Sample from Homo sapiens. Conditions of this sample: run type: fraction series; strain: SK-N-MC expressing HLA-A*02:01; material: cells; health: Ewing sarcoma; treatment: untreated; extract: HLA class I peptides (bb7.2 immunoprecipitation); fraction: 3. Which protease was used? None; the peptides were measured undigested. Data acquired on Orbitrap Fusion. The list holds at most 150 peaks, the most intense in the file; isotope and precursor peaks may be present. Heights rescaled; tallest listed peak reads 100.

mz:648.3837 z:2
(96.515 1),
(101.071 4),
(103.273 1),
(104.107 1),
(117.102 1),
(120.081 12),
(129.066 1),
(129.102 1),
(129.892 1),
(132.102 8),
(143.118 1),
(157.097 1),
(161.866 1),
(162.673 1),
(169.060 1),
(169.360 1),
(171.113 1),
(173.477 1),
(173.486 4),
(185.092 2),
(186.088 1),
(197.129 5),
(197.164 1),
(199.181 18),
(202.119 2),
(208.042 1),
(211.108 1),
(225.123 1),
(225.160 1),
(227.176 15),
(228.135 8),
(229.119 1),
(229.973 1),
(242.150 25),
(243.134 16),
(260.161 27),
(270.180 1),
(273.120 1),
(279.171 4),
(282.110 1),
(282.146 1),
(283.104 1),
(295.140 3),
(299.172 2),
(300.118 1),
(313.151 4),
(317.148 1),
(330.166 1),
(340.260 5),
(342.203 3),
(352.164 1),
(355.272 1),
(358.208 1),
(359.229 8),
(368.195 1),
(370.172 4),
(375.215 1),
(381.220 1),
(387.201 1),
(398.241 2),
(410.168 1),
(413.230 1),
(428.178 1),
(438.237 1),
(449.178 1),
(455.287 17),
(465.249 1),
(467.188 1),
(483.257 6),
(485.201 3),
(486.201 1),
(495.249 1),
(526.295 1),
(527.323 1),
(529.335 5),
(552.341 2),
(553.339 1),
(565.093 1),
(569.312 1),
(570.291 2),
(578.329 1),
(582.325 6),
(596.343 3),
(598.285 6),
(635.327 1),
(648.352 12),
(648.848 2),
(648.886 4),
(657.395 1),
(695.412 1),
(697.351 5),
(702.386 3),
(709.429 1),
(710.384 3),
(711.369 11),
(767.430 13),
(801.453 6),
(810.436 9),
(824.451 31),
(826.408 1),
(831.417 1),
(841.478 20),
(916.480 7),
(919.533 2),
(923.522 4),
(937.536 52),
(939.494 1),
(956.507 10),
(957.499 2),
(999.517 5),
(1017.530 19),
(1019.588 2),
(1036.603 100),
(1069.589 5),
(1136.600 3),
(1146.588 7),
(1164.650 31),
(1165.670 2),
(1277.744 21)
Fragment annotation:
mz,ion
101.07,Imm-Q
132.10,y1
143.12,GL-CO internal
157.10,PS-CO internal
171.11,GL internal
185.09,PS internal
186.09,QG internal
199.18,a2
227.18,b2
228.14,VQ internal
229.12,ID internal
242.15,y2-H2O
243.13,y2-NH3
260.16,y2
270.18,GLV internal
273.12,SQG internal
282.11,DPS-H2O internal
295.14,PSQ-H2O internal
299.17,QGL internal
300.12,DPS internal
313.15,PSQ internal
340.26,b3
342.20,y3-NH3
359.23,y3
370.17,PSQG internal
398.24,QGLV internal
428.18,DPSQ internal
455.29,b4
483.26,PSQGL internal
529.34,y5
552.34,b5
553.34,b5 13C
582.33,PSQGLV internal
657.40,y6
767.43,b7
824.45,b8
841.48,y8
919.53,b9-H2O
937.54,b9
956.51,y9
1036.60,b10
1069.59,y10
Peptide matches: {"IIIDPSQGLVQL": 0.99}
Chemical formula: C59H102N14O18
Theoretical neutral mass: 1294.7497 Da
Protein match: Transcription factor Sp4 (SP4, Q02446)
Location: 72-83
Likely also present: KLLDTMVDTFL, charge 2, m/z 648.35; its peaks: y2 279.17, b3 355.27, b6 702.39, b7 801.45, b8 916.48, b9 1017.53